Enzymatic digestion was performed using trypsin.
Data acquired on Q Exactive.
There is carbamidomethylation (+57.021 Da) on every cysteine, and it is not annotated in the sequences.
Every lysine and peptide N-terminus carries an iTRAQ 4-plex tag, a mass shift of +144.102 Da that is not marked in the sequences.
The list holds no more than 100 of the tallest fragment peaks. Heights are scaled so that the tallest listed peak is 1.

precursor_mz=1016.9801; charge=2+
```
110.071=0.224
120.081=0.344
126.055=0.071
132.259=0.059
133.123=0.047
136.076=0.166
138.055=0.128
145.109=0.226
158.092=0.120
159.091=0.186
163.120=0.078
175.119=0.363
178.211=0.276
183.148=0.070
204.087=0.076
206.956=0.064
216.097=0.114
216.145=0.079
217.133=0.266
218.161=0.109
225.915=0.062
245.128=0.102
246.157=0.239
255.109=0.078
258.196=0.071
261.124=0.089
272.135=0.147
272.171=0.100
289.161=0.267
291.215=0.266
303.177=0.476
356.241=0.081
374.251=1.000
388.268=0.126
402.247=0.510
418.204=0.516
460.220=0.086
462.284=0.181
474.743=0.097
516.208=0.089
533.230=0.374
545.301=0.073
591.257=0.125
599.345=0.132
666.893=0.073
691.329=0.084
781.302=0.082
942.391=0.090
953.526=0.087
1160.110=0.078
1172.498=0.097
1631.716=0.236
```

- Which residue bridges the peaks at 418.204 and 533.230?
  The spacing comes out at 115.026. That corresponds to aspartate (D), residue mass 115.027.

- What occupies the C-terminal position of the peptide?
  Arginine, R.

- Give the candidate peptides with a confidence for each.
  * TGVPFSQMVFFDDENR (prob. 0.99)

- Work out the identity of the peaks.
  - 175.119: y1
- 289.161: y2
- 418.204: y3
- 533.230: y4
- 942.391: y7
- 1172.498: y9
- 1631.716: y13
- 246.157: b1
- 303.177: b2
- 402.247: b3
- 158.092: y1-NH3
- 272.135: y2-NH3
- 516.208: y4-NH3
- 218.161: a1
- 374.251: a3
- 216.097: internal SQ
- 217.133: internal PF-CO
- 245.128: internal PF
- 460.220: internal PFSQ
- 591.257: internal PFSQM
- 120.081: F immonium
- 145.109: tag ion